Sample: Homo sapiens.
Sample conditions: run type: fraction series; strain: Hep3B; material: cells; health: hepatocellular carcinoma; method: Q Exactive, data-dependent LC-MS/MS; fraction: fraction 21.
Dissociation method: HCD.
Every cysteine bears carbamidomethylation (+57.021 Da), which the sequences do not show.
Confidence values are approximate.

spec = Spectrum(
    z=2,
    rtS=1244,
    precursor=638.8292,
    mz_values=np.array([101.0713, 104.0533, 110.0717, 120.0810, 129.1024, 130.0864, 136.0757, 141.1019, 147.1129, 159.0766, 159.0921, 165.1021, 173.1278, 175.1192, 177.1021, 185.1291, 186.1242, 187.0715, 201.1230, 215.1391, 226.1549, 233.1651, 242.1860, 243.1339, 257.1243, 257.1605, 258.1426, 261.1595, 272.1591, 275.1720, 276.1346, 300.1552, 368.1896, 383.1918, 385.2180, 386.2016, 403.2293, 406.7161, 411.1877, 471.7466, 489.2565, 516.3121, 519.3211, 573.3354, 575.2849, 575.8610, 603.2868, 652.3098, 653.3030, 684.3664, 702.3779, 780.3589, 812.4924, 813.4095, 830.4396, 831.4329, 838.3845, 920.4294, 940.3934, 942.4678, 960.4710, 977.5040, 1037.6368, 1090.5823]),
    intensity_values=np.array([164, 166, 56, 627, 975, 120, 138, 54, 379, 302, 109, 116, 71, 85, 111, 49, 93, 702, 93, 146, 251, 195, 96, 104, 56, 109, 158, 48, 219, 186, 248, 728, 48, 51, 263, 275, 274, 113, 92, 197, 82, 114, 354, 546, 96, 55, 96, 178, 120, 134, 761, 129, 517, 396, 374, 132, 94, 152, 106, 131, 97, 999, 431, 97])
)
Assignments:
mz,ion
977.5040,y8
129.1024,y1-H2O
702.3779,y6
300.1552,b3
187.0715,b2
120.0810,imm(F)
573.3354,y5
813.4095,y7-NH3
147.1129,y1
830.4396,y7
159.0766,a2
386.2016,y3-NH3
403.2293,y3
385.2180,y3-H2O
276.1346,internal-FQ
272.1591,a3
233.1651,internal-IF-CO
275.1720,y2
101.0713,imm(Q)
258.1426,y2-NH3
684.3664,y6-H2O
130.0864,y1-NH3
516.3121,y4
406.7161,y7-H2O^2+
257.1605,y2-H2O
960.4710,y8-NH3
1090.5823,y9
575.2849,b5
489.2565,y8^2+
257.1243,internal-QQ
185.1291,internal-AI
261.1595,internal-IF
Top hit: DAIFQEGIQQK
Probability correct: 0.99
Calculated monoisotopic mass: 1275.6459 Da; Error: -1.6 ppm; Bond coverage: 9 of 10; Taxon: Homo sapiens; Measured neutral mass: 1275.644 Da; Order taken from the database: D1-A2